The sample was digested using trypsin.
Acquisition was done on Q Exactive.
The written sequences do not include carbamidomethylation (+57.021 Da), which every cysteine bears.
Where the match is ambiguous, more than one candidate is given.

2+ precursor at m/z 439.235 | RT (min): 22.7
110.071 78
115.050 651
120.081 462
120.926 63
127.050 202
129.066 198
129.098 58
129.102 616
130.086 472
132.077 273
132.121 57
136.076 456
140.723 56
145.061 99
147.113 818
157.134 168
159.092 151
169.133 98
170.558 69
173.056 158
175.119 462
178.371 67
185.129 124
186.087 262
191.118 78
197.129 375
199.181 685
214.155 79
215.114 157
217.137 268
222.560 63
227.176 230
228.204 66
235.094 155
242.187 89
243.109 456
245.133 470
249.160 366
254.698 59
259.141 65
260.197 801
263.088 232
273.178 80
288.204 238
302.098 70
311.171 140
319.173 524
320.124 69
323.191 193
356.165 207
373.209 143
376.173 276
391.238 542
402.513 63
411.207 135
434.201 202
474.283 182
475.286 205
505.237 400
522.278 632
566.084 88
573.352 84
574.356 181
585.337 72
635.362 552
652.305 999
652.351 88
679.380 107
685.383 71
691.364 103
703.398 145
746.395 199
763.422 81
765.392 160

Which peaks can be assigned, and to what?
b(2) 115.050 | y(1)-H2O 129.102 | y(1)-NH3 130.086 | y(1) 147.113 | a(3) 215.114 | y(2)-H2O 242.187 | b(3) 243.109 | y(2) 260.197 | internal IMM 376.173 | y(3) 391.238 | y(4) 522.278 | y(5) 635.362 | y(6)-NH3 746.395 | y(6) 763.422

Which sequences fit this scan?
GGQIMMLK [secure]

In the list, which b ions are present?
b2 and b3.

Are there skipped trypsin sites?
None were missed.

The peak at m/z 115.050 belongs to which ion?
The peak at m/z 115.050 is the ion b(2), which here means the first 2 residues (GG), charge 1+.

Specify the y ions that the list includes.
y1, y2, y3, y4, y5 and y6.